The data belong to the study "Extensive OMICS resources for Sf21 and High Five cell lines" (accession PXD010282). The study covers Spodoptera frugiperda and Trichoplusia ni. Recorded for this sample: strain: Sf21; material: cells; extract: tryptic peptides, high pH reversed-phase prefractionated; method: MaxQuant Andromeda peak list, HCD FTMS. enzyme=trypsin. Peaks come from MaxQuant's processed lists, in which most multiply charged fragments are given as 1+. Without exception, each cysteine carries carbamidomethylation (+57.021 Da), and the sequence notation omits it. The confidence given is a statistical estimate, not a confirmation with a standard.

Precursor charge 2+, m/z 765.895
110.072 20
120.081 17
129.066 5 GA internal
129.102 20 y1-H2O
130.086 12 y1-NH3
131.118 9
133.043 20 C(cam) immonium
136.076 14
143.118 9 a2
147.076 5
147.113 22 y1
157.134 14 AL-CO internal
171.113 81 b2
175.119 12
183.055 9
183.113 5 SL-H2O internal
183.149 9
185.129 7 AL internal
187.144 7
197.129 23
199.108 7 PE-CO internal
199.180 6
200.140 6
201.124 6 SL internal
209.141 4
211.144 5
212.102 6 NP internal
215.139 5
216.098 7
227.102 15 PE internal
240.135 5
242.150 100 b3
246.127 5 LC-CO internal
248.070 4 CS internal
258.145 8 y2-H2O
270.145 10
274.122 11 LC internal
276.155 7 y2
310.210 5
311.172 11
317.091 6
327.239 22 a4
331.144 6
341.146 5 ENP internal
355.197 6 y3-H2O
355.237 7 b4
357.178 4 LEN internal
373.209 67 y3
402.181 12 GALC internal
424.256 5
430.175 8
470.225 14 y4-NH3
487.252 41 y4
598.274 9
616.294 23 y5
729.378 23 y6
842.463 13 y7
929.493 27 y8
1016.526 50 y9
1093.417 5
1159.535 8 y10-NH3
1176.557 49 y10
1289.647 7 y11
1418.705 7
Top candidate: IGALCSSLLENPEK
Estimated confidence: near certain
Modified residues: only the fixed ones | Monoisotopic mass: 1529.7759 Da | Cleavages seen: 12 of 13 | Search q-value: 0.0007 | Neutral mass: 1529.775 Da